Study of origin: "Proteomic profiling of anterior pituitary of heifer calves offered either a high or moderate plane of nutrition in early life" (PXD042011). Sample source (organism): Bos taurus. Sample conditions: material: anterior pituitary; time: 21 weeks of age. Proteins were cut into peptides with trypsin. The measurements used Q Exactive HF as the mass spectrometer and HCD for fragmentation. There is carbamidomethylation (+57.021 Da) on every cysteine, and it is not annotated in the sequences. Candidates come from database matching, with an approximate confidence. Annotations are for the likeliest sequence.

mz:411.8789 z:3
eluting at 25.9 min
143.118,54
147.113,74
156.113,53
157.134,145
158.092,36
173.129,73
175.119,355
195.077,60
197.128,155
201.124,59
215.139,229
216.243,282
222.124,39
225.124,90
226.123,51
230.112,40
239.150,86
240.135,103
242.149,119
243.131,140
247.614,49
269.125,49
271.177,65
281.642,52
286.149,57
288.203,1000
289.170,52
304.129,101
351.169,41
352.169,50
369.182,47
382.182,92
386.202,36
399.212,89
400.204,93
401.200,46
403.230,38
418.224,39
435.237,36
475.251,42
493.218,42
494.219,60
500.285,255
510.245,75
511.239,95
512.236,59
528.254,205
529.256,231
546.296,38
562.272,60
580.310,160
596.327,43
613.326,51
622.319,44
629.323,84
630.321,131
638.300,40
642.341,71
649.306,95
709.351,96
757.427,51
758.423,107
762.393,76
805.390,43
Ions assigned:
- 158.092: y1-NH3
- 175.119: y1
- 230.112: b2
- 281.642: y4++
- 562.272: y4
- 649.306: y5
- 762.393: y6
Assignment: TQLELSSYHR
Assignment confidence: fairly high, 90%
Molecular formula: C53H84N16O18
Calculated monoisotopic mass: 1232.6149 Da
Intensity explained: 11%
Precursor neutral mass: 1232.615 Da
Residues the ladder does not order: T1-Q2, L3-E4, S7-H9